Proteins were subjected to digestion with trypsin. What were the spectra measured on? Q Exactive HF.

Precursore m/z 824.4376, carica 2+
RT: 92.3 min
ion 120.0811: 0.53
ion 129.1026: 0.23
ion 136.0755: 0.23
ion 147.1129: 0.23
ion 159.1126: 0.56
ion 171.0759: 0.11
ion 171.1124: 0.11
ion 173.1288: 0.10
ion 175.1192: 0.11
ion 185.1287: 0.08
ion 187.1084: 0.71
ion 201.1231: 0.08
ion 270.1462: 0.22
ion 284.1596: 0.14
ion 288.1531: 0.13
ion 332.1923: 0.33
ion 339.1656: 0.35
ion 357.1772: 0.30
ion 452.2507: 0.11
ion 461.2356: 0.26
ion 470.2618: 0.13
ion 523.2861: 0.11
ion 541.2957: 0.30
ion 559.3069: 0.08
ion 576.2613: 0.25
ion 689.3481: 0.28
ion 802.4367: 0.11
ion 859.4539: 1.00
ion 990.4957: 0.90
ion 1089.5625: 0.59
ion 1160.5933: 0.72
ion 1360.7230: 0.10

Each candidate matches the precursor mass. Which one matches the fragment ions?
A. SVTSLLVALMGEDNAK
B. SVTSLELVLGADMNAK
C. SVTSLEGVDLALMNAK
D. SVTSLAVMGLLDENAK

SVTSLAVMGLLDENAK (D).

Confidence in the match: 99%
Fragment annotation:
859.45 y8+
990.50 y9+
1160.59 y11+
187.11 b2+
1089.56 y10+
159.11 a2+
332.19 y3+
357.18 b4-H2O+
541.30 b6-H2O+
689.35 y6+
461.24 y4+
576.26 y5+
129.10 y1-H2O+
147.11 y1+
270.15 b3-H2O+
470.26 b5-H2O+
288.15 b3+
171.11 int(AV)
802.44 y7+
1360.72 y13+
185.13 int(LA)
559.31 b6+
201.12 y2-NH3+